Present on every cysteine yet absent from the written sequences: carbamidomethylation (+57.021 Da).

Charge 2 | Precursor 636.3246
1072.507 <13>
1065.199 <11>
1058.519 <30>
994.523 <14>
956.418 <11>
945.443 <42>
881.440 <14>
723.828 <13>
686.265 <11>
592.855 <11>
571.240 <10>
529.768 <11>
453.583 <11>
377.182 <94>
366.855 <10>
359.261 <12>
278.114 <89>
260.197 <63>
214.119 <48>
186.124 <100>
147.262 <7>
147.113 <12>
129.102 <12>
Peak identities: {"y1 +K": 147.11, "y2 +L": 260.20, "y8": 945.44, "y9++ +I": 529.77, "b2 +NV": 214.12, "y1-H2O": 129.10, "a2": 186.12}
First choice: NVIAQM[Oxidation]HSDLK, fairly high
PTMs: oxidation on M6; Molecular formula: C53H90N16O18S; Calculated monoisotopic mass: 1270.6340 Da; Explained intensity: 44%; Bond coverage: 4 of 10; From protein: Uncharacterized protein LOC113495811 (LOC113495811, A0A7E5VR01); Protein positions: 98-108; Protein's organism: Trichoplusia ni

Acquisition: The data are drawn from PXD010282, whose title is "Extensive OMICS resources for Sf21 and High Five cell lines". Species listed for the study: Spodoptera frugiperda and Trichoplusia ni. Conditions of this sample: strain: High Five; material: cells; extract: tryptic peptides, high pH reversed-phase prefractionated; method: MaxQuant Andromeda peak list, HCD FTMS. The sample was digested using trypsin. Fragments with a clear isotope pattern were recalculated as singly charged ions.